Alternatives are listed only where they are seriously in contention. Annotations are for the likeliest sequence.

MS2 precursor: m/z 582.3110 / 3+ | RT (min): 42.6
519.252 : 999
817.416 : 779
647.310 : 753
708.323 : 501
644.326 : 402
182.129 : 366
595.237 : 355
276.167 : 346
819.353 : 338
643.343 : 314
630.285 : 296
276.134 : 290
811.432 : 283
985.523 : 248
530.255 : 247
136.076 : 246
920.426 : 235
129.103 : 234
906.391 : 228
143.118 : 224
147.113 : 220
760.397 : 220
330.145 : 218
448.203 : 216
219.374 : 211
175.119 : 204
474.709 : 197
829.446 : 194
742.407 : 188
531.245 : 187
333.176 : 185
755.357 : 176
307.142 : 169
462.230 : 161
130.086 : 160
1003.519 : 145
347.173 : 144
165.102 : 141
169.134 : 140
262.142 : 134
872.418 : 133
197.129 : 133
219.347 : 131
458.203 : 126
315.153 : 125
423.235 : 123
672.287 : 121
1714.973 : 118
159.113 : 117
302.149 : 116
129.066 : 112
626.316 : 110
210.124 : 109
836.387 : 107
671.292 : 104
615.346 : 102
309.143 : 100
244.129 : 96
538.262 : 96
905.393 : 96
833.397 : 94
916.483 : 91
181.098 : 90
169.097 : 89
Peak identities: y1 at 175.119; y2 at 276.167; y4 at 462.230; y5 at 519.252; y6 at 647.310; y7 at 760.397; y8 at 817.416; y9 at 916.483; y10 at 1003.519; b5 at 530.255; b6 at 643.343; b7 at 742.407; b8 at 829.446; b10 at 985.523; y6-NH3 at 630.285; y6-H2O^2 at 315.153; b6-NH3 at 626.316; b8-H2O at 811.432; a6 at 615.346; internal-SVG at 244.129
Peptide: ATK[Carbamidomethyl]GDIVSVGLQGGETR
Reliability: 0.65
Competing matches: [Carbamidomethyl]-ATKGDIVSVGLQGGETR (confidence 0.20); another sequence or form (confidence 0.15)
Measured neutral mass: 1743.911 Da

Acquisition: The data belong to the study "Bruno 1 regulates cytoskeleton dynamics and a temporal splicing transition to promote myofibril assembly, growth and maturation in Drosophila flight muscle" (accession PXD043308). Sample origin: Drosophila melanogaster. The sample: material: flight muscle. Enzymatic digestion was performed using trypsin. Fragmentation by HCD; spectra measured on Q Exactive HF.